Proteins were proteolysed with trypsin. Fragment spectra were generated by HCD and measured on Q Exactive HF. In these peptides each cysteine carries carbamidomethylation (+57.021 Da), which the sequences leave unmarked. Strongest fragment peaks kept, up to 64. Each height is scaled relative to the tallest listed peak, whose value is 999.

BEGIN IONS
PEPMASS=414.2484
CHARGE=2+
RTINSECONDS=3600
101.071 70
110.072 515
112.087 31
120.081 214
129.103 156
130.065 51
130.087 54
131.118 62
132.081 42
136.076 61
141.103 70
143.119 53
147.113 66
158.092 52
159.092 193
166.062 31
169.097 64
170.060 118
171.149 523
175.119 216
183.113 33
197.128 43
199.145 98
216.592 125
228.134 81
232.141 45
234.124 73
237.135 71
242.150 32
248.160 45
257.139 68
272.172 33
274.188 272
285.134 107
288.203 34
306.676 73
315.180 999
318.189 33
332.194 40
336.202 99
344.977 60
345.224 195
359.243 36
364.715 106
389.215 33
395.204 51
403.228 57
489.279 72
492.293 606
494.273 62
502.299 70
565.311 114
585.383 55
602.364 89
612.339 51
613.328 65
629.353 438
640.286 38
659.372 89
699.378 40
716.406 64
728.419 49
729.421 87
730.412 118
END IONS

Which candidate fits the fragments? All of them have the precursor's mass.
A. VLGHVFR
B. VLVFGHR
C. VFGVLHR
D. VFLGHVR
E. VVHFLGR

Option E. Totals of matched b and y ions: 3 for A, 3 for B, 4 for C, 4 for D and 10 for E.

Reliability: confident
Ions assigned:
175.119	y1
232.141	y2
345.224	y3
492.293	y4
629.353	y5
315.180	y5^2
728.419	y6
364.715	y6^2
199.145	b2
336.202	b3
158.092	y1-NH3
318.189	b3-H2O
171.149	a2
237.135	internal VH
257.139	internal HF-CO
285.134	internal HF
110.072	imm(H)
112.087	imm(R-NH3)
120.081	imm(F)